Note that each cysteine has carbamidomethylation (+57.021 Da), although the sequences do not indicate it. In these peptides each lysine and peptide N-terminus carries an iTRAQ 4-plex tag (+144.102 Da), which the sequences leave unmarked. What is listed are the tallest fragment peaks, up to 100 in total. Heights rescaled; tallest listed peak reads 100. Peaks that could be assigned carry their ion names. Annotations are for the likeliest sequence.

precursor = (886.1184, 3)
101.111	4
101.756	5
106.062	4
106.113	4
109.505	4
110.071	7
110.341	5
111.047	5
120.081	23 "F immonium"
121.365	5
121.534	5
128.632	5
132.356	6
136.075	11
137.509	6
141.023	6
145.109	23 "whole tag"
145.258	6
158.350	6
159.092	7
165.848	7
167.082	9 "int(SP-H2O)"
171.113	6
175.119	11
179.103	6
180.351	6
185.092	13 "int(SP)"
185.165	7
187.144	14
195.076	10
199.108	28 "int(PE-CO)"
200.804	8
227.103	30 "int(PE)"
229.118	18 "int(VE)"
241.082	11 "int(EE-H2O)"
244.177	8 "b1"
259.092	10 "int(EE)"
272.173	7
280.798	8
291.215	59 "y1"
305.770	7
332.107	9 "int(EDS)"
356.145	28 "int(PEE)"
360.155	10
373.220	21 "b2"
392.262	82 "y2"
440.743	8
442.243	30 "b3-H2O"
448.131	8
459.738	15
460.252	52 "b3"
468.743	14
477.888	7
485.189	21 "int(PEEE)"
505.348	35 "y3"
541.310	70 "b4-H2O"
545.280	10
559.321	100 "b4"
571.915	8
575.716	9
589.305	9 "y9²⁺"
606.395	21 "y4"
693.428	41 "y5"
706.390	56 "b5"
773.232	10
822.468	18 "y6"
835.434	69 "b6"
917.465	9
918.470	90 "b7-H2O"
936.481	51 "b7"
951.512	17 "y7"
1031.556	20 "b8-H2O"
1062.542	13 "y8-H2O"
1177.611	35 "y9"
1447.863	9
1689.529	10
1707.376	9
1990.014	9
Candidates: {"VESVFETLVEDSPEEESTLTK": "very high, 99%"}
Modifications: only the fixed ones
Monoisotopic mass: 2655.3258 Da
Mass error: +2.8 ppm
Share of listed intensity explained: 77%
Bonds covered: 15 of 20
From protein: Hypoxia up-regulated protein 1 (Hyou1, Q9JKR6)
Stretches of unproven order: L8-S12, P13-E14

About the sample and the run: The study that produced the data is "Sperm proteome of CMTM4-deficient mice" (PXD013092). The origin of the sample is Mus musculus. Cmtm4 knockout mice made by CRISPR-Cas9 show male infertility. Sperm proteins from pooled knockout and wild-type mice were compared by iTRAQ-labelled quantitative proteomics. Protease: trypsin. These spectra were measured on Q Exactive.